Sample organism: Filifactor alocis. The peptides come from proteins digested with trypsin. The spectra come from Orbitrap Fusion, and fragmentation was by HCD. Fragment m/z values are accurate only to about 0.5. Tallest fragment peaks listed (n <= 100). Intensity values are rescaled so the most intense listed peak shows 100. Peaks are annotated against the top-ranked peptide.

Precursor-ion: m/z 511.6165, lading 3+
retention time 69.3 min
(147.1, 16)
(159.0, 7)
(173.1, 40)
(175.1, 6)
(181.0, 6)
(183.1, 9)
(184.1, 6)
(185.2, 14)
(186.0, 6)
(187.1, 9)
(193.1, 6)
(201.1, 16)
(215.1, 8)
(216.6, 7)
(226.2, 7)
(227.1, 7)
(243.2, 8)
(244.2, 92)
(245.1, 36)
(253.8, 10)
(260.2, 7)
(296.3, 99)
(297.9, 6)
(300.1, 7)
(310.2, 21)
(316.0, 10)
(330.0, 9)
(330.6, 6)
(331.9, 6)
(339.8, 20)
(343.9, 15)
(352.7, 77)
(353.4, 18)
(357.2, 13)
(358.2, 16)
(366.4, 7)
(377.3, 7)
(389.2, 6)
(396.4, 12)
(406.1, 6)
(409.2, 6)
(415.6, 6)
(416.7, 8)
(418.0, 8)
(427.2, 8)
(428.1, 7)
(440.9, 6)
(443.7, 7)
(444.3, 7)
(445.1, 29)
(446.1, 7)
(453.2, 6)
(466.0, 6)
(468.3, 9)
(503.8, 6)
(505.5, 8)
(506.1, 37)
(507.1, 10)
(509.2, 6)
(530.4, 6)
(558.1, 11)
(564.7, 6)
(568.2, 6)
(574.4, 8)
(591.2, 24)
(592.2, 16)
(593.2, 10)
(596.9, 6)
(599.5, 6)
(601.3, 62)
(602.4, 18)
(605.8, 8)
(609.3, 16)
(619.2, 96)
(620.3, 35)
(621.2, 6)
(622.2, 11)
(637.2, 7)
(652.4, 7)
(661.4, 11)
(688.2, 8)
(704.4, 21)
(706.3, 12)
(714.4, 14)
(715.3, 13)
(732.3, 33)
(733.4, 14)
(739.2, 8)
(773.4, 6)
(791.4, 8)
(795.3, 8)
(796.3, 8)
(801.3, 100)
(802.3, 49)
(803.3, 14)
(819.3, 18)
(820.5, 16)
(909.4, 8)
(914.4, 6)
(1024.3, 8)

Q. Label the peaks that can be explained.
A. y1 at 147.1; y2 at 244.2; y3 at 357.2; y5 at 601.3; y6 at 714.4; y7 at 801.3; b4 at 506.1; b4++ at 253.8; b5 at 619.2; b5++ at 310.2; b6 at 732.3; b7 at 819.3; y2-NH3 at 227.1; a2 at 193.1; a5 at 591.2; b4 iso1 at 507.1; y5 iso1 at 602.4; b5 iso1 at 620.3; b6 iso1 at 733.4; y7 iso1 at 802.3

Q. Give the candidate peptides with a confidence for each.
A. GYREIISLDEIPK [99%]

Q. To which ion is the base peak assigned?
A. The signal at m/z 801.3 corresponds to y7, namely the last 7 residues (SLDEIPK), charge 1+.

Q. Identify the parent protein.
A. Penicillin-binding protein 1A (HMPREF0389_01514, D6GTS5), residues 56 to 68.

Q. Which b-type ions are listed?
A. b4, b5, b6 and b7.

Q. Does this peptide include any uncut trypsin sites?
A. The sequence shows 1: after R3.